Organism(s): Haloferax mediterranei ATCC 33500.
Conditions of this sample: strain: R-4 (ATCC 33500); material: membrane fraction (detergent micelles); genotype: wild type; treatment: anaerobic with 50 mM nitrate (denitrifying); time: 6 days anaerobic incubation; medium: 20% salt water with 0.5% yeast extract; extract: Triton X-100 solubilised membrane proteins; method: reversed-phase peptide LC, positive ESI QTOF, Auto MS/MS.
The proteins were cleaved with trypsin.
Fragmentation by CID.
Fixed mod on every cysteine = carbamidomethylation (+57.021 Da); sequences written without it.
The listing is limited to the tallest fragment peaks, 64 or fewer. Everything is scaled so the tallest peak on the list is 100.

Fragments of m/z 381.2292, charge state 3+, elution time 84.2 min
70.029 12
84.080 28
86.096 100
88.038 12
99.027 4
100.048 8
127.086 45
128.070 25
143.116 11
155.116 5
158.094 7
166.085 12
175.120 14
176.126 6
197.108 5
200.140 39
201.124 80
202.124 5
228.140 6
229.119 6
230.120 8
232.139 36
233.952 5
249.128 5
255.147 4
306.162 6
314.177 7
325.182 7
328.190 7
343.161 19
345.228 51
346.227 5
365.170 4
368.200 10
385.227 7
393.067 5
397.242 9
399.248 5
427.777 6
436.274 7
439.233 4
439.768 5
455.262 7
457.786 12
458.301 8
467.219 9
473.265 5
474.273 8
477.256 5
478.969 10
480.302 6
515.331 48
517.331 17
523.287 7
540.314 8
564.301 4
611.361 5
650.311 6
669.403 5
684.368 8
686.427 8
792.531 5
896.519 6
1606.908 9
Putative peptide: DINLK(carb)GLLGR
Reliability: 0.90
PTMs: carbamylation on K5; Elemental formula: C49H88N16O15; Error: +3.7 ppm; From protein: AIM24 family protein (HFX_1448, I3R4J6); Organism: Haloferax mediterranei; Measured neutral mass: 1140.666 Da; Stretches of unproven order: D1-I2
Peak identities:
175.120: y1
232.139: y2
345.228: y3
458.301: y4
515.331: y5
686.427: y6
229.119: b2
343.161: b3
314.177: b5^2
684.368: b6
158.094: y1-17
669.403: y6-17
896.519: y8-17
88.038: a1
201.124: a2
86.096: L/I immonium